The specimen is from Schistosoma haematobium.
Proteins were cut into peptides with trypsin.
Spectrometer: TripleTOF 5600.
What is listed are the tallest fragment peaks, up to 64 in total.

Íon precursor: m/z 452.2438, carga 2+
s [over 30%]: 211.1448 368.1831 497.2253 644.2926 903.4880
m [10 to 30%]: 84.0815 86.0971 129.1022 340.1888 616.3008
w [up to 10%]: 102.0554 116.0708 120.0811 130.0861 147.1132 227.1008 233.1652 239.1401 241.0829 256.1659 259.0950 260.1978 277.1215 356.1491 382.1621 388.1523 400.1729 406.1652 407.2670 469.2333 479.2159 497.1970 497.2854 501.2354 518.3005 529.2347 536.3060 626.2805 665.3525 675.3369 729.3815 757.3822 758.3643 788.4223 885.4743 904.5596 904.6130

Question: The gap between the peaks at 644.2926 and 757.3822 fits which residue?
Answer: For a gap of 113.0896, the match is leucine or isoleucine (L/I), with residue mass 113.0841.

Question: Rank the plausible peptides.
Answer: QKEEELK (confidence 98%)

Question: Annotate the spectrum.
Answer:
  147.11 y1
  260.20 y2
  644.29 b5
  757.38 b6
  129.10 y1-18
  130.09 y1-17
  626.28 b5-18
  616.30 a5
  729.38 a6
  903.49 precursor
  241.08 int. EE-18
  259.10 int. EE
  84.08 K-17 immonium
  86.10 L/I immonium
  102.06 E immonium

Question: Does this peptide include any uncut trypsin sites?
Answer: Yes, 1; the enzyme did not cut after K2.

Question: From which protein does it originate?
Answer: Short transient receptor putative channel 2 (TRPC2, A0A6A5DA74), residues 935 to 941 (shared; other genes: 1).

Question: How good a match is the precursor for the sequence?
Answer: Since the calculated m/z is 452.2427, the error works out to +2.4 ppm.